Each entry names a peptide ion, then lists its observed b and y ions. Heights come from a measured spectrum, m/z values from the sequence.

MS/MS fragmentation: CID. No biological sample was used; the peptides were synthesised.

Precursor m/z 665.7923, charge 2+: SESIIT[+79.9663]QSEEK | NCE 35
217.082: 21 <b2>
276.155: 14 <y2>
304.114: 14 <b3>
401.155: 3 <y6++>
405.198: 20 <y3>
417.198: 18 <b4>
457.697: 8 <y7++>
492.230: 60 <y4>
514.239: 4 <y8++>
530.282: 30 <b5>
557.755: 85 <y9++>
620.289: 19 <y5>
622.276: 9 <y10++>
711.296: 2 <b6>
801.303: 100 <y6>
839.355: 12 <b7>
914.387: 61 <y7>
926.387: 15 <b8>
1027.471: 14 <y8>
1055.429: 7 <b9>
1114.503: 43 <y9>
1184.472: 15 <b10>

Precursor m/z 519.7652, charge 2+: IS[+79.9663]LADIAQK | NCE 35
147.113: 4 <y1>
275.171: 9 <y2>
281.090: 34 <b2>
346.208: 64 <y3>
379.724: 15 <y7++>
394.174: 27 <b3>
459.293: 96 <y4>
463.223: 33 <y8++>
465.211: 31 <b4>
574.320: 68 <y5>
580.238: 40 <b5>
645.357: 100 <y6>
693.322: 6 <b6>
758.441: 97 <y7>
764.359: 4 <b7>
892.418: 20 <b8>
925.439: 43 <y8>

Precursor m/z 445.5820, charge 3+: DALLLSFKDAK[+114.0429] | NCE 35
187.071: 21 <b2>
261.156: 10 <y1>
288.161: 1 <y4++>
300.155: 22 <b3>
332.193: 8 <y2>
361.695: 5 <y5++>
405.211: 19 <y6++>
413.239: 15 <b4>
461.753: 35 <y7++>
502.277: 4 <b9++>
518.295: 62 <y8++>
526.324: 8 <b5>
537.795: 4 <b10++>
575.315: 100 <y4>
610.356: 10 <y10++>
613.356: 2 <b6>
722.383: 3 <y5>
809.415: 6 <y6>
922.499: 2 <y7>

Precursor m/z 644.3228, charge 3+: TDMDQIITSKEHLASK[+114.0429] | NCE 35
217.082: 9 <b2>
261.156: 7 <y1>
348.122: 2 <b3>
463.149: 6 <b4>
463.756: 4 <y7++>
507.272: 13 <y8++>
532.309: 3 <y4>
557.796: 35 <y9++>
567.279: 2 <b10++>
591.208: 10 <b5>
614.338: 49 <y10++>
631.800: 4 <b11++>
669.368: 5 <y5>
670.880: 29 <y11++>
700.330: 3 <b12++>
704.292: 12 <b6>
734.910: 27 <y12++>
756.872: 3 <b13++>
792.390: 42 <b14++>
798.410: 42 <y6>
817.376: 9 <b7>
835.906: 5 <b15++>
857.943: 100 <y14++>
915.457: 27 <y15++>
918.424: 3 <b8>
926.505: 2 <y7>
1005.456: 2 <b9>
1013.537: 2 <y8>
1114.585: 3 <y9>

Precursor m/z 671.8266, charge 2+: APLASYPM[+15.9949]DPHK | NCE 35
282.181: 15 <b3>
284.172: 2 <y2>
353.218: 15 <b4>
381.224: 52 <y3>
440.250: 5 <b5>
452.205: 1 <y7++>
496.251: 4 <y4>
531.240: 10 <y9++>
587.782: 11 <y10++>
598.774: 9 <b11++>
603.314: 33 <b6>
636.308: 24 <y11++>
643.287: 12 <y5>
740.340: 100 <y6>
847.402: 5 <b8>
903.403: 35 <y7>
962.429: 84 <b9>
990.435: 65 <y8>
1061.472: 28 <y9>
1174.556: 14 <y10>
1196.541: 8 <b11>

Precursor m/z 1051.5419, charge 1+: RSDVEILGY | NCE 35
359.167: 77 <b3>
458.236: 23 <b4>
587.278: 100 <b5>
700.362: 31 <b6>
808.409: 2 <y7>
813.446: 45 <b7>
870.468: 61 <b8>

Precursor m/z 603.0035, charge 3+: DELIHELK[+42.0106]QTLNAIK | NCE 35
245.077: 13 <b2>
260.197: 3 <y2>
330.208: 2 <y6++>
331.234: 3 <y3>
358.161: 8 <b3>
394.237: 3 <y7++>
425.719: 2 <b7++>
445.277: 22 <y4>
471.245: 4 <b4>
479.290: 10 <y8++>
510.772: 100 <b8++>
558.361: 44 <y5>
574.801: 22 <b9++>
608.304: 2 <b5>
625.325: 48 <b10++>
659.409: 33 <y6>
668.883: 7 <y11++>
681.867: 11 <b11++>
725.425: 14 <y12++>
737.346: 2 <b6>
738.888: 6 <b12++>
774.407: 51 <b13++>
781.967: 21 <y13++>
787.467: 42 <y7>
830.949: 55 <b14++>
850.430: 15 <b7>
957.573: 2 <y8>
1020.536: 8 <b8>
1148.595: 2 <b9>